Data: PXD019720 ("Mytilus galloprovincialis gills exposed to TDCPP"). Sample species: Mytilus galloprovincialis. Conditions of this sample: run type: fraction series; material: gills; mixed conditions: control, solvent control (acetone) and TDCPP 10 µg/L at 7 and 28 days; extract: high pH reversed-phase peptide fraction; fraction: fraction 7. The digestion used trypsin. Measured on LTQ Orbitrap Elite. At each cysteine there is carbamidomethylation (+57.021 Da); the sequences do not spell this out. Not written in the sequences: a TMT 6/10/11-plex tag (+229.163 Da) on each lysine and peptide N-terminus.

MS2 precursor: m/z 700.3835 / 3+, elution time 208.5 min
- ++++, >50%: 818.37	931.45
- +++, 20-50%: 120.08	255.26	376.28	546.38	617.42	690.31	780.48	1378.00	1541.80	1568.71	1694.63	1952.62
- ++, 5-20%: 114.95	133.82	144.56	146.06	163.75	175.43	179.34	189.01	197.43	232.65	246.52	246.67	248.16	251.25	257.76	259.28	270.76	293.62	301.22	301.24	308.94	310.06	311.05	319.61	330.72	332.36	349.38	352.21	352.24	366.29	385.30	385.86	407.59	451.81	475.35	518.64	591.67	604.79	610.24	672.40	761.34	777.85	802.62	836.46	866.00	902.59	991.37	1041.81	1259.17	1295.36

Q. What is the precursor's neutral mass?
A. Mass (neutral) 2098.129 Da, computed as (m/z − 1.00728) × 3.

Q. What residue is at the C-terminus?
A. Lysine, written K.

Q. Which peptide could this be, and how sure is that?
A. DCGGAAGILGAFYAAVK (confidence 0.99)

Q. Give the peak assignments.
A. immonium F = 120.08; y1 = 376.28; y2 = 475.35; y3 = 546.38; y4 = 617.42; b5 = 690.31; b6 = 761.34; y5 = 780.48; b7 = 818.37; b8 = 931.45

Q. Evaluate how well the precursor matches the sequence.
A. theoretical_mz=700.3835; error=0.0 ppm.

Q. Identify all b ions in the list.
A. b5, b6, b7 and b8.